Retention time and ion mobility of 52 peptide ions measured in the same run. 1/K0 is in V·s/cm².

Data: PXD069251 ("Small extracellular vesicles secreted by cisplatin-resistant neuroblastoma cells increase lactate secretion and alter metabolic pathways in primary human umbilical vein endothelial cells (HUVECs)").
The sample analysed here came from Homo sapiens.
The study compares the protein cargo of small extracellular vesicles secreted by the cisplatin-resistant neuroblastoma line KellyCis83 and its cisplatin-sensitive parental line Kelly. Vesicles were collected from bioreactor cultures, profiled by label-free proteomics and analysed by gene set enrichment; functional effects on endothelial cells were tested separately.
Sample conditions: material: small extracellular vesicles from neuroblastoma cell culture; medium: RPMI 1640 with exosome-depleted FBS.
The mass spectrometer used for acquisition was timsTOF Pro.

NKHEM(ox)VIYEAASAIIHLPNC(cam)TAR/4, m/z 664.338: 37.6 min, 1/K0 0.944
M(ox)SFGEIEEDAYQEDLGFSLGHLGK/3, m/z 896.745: 47.5 min, 1/K0 1.112
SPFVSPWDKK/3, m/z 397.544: 23.5 min, 1/K0 0.716
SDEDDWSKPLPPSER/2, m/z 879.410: 21.4 min, 1/K0 1.078
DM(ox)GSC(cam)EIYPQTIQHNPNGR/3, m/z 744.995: 20.3 min, 1/K0 0.866
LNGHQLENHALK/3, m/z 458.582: 10.8 min, 1/K0 0.766
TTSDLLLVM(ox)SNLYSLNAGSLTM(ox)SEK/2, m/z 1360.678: 49.6 min, 1/K0 1.353
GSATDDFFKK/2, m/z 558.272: 17.6 min, 1/K0 0.876
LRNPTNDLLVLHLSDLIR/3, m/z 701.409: 47.5 min, 1/K0 0.951
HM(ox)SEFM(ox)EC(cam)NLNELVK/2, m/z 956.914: 28.3 min, 1/K0 1.109
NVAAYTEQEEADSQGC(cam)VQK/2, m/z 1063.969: 19.1 min, 1/K0 1.130
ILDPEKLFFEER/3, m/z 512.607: 43.5 min, 1/K0 0.836
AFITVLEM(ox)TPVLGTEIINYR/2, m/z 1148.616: 57.1 min, 1/K0 1.257
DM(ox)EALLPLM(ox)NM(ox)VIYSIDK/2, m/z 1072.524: 50.0 min, 1/K0 1.201
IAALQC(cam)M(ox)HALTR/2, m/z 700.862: 17.0 min, 1/K0 1.002
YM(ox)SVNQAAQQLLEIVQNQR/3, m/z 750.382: 51.5 min, 1/K0 0.974
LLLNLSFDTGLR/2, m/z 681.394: 49.5 min, 1/K0 0.962
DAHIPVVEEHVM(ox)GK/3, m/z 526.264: 18.9 min, 1/K0 0.813
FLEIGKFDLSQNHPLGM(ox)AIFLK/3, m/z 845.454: 46.7 min, 1/K0 1.014
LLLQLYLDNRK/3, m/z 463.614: 36.7 min, 1/K0 0.769
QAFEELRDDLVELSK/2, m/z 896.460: 43.3 min, 1/K0 1.130
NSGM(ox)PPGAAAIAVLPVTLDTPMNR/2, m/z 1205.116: 49.0 min, 1/K0 1.263
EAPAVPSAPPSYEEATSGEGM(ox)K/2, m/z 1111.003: 25.9 min, 1/K0 1.186
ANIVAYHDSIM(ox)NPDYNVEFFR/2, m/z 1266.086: 39.2 min, 1/K0 1.305
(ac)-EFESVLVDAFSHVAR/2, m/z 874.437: 55.9 min, 1/K0 1.162
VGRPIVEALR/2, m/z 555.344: 19.4 min, 1/K0 0.929
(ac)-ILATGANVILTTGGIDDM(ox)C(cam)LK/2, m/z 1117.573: 54.2 min, 1/K0 1.350
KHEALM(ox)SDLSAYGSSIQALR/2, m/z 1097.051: 30.8 min, 1/K0 1.211
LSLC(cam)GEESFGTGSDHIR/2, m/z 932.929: 27.5 min, 1/K0 1.139
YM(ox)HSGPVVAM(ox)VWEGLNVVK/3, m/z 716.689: 40.9 min, 1/K0 0.901
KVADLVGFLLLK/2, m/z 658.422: 50.1 min, 1/K0 0.978
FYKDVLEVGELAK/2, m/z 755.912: 34.2 min, 1/K0 1.048
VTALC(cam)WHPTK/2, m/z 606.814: 20.1 min, 1/K0 0.917
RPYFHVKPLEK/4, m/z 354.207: 13.9 min, 1/K0 0.720
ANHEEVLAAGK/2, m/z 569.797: 10.0 min, 1/K0 0.925
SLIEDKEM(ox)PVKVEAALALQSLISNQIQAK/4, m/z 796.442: 49.1 min, 1/K0 1.055
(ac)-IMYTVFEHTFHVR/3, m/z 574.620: 40.4 min, 1/K0 0.878
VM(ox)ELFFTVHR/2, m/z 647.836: 31.1 min, 1/K0 0.950
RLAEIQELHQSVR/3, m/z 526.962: 17.7 min, 1/K0 0.838
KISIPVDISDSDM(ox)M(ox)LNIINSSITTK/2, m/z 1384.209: 44.6 min, 1/K0 1.358
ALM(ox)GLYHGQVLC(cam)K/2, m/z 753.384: 23.3 min, 1/K0 1.066
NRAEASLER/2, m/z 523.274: 9.2 min, 1/K0 0.854
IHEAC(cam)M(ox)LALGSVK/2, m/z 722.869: 21.0 min, 1/K0 0.995
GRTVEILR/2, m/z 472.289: 19.4 min, 1/K0 0.851
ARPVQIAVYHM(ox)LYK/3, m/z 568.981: 22.9 min, 1/K0 0.846
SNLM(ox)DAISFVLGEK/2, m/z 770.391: 52.4 min, 1/K0 0.999
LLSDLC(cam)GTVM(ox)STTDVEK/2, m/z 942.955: 32.9 min, 1/K0 1.125
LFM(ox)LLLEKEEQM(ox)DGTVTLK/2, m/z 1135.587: 40.7 min, 1/K0 1.323
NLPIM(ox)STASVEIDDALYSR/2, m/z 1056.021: 43.6 min, 1/K0 1.204
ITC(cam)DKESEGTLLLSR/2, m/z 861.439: 23.1 min, 1/K0 1.075
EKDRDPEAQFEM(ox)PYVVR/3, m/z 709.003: 24.1 min, 1/K0 0.841
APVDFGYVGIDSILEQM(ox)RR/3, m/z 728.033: 45.8 min, 1/K0 0.977